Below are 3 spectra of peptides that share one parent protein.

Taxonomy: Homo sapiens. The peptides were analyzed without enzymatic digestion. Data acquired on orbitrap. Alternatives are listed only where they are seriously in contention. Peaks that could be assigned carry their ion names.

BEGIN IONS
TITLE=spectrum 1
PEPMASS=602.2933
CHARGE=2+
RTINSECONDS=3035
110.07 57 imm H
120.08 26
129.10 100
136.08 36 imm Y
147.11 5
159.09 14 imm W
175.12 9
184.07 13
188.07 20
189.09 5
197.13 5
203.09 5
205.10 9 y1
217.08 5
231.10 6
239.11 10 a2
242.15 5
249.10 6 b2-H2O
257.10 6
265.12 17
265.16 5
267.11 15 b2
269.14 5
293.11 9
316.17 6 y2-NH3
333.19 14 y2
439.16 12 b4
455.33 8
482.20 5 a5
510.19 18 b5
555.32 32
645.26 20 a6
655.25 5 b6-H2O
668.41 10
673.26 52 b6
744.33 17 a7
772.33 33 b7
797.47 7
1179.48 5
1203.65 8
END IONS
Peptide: HEGDAYVVKW
Confidence in the match: high, 99%
Other possibilities: -

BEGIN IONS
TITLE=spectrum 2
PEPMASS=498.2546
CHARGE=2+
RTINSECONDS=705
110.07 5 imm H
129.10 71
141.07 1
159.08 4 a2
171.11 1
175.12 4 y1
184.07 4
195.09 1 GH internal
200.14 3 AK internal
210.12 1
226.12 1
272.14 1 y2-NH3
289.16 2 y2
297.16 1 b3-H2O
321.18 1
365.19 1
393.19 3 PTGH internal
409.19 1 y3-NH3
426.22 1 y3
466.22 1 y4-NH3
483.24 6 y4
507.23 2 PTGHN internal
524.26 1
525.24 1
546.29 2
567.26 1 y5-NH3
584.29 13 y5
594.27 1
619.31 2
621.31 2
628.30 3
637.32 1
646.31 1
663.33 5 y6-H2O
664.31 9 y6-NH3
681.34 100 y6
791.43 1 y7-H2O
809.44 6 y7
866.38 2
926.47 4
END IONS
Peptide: DAKPTGHNR
Confidence in the match: high, 99%
Other possibilities: -

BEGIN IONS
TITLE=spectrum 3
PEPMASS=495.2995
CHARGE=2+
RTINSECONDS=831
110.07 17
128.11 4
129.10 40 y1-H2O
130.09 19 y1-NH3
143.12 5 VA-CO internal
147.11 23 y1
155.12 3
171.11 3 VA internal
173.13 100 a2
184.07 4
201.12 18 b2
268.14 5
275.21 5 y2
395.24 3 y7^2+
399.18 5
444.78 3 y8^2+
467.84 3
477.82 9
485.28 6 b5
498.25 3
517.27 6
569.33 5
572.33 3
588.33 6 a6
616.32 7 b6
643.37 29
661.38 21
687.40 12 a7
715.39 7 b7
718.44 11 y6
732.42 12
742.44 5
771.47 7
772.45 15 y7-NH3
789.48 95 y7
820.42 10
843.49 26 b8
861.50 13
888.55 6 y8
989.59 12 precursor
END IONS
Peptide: TVAGRMVKK
Confidence in the match: high, 99%
Other possibilities: -

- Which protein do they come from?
  Supervillin (SVIL, O95425).